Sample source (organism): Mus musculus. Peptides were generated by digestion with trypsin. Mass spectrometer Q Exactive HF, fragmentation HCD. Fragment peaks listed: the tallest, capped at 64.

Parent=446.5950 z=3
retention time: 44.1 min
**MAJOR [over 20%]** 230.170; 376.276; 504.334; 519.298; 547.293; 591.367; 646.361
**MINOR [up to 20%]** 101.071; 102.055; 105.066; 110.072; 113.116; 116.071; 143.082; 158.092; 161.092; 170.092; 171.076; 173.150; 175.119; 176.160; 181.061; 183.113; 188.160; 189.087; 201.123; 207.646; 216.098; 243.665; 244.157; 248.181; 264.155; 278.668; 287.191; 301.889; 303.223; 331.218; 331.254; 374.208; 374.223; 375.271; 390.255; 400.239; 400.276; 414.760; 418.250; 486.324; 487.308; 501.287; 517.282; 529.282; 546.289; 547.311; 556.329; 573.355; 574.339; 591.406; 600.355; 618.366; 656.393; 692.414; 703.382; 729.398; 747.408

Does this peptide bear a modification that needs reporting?
Yes. To report: a TMT 6/10/11-plex tag on the N-terminus and a TMT 6/10/11-plex tag on K8.

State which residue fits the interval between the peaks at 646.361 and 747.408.
Peak-to-peak difference 101.047; matches threonine (T), residue mass 101.048.

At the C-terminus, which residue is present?
Lysine, written K.

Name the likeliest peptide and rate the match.
  [+229.1629]-TSEVTSQK[+229.1629] 99%

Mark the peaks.
| m/z | ion |
|---|---|
| 101.071 | Q immonium |
| 102.055 | E immonium |
| 161.092 | internal-TS-CO |
| 171.076 | internal-TS-H2O |
| 183.113 | internal-VT-H2O |
| 189.087 | internal-TS |
| 201.123 | internal-VT |
| 216.098 | internal-SQ |
| 230.170 | cleaved tag |
| 244.157 | y2-NH3^2 |
| 303.223 | a1 |
| 331.218 | b1 |
| 376.276 | y1 |
| 390.255 | a2 |
| 400.239 | b2-H2O |
| 418.250 | b2 |
| 486.324 | y2-H2O |
| 487.308 | y2-NH3 |
| 504.334 | y2 |
| 519.298 | a3 |
| 529.282 | b3-H2O |
| 547.293 | b3 |
| 573.355 | y3-H2O |
| 574.339 | y3-NH3 |
| 591.367 | y3 |
| 618.366 | a4 |
| 646.361 | b4 |
| 692.414 | y4 |
| 729.398 | b5-H2O |
| 747.408 | b5 |

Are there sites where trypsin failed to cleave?
It has none.

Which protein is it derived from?
Titin (Ttn, A2ASS6), residues 34746 to 34753; it is shared, with other genes numbering 1.

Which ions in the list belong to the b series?
b1, b2, b3, b4 and b5.

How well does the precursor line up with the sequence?
m/z (calc) = 446.5941; error = +2.1 ppm.